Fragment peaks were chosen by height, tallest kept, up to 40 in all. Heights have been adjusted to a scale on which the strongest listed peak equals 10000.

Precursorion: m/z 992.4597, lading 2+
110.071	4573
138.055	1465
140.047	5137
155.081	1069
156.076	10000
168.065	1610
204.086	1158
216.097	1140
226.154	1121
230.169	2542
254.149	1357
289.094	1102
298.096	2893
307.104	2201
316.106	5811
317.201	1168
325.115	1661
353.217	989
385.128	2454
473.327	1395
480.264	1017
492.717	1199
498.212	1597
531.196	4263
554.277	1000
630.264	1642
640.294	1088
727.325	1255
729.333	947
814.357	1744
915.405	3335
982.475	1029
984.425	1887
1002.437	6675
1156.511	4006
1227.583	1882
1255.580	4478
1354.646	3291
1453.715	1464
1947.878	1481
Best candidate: [TMT6plex]-SYC[Carbamidomethyl]SSTSPGVVVSQC[Carbamidomethyl]H (secure)
PTMs: a TMT 6/10/11-plex tag on the N-terminus, carbamidomethylation on C3 and carbamidomethylation on C15; Elemental formula: C79[13C]4H131N22[15N]O29S2; Calculated monoisotopic mass: 1982.9029 Da; Precursor error: +1.0 ppm; Cleavages seen: 13 of 15; Measured neutral mass: 1982.905 Da; Specificity: one end was not made by the enzyme; Residues the ladder does not order: P8-G9, S13-Q14
Assignments:
156.076,y1
316.106,y2
531.196,y4
630.264,y5
729.333,y6
982.475,y9
317.201,b1
480.264,b2
640.294,b3
727.325,b4
814.357,b5
915.405,b6
1002.437,b7
1156.511,b9
1255.580,b10
1354.646,b11
1453.715,b12
298.096,y2-H2O
984.425,b7-H2O
1227.583,a10
155.081,PG internal
216.097,SQ internal
254.149,PGV internal
289.094,QC[Carbamidomethyl] internal
353.217,PGVV internal
110.071,immonium H
230.169,intact tag

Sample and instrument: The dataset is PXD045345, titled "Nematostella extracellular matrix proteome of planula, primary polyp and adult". Material from Nematostella vectensis was analysed. Conditions of this sample: material: decellularized mesoglea (extracellular matrix). Proteins were subjected to digestion with trypsin. Instrument = Q Exactive.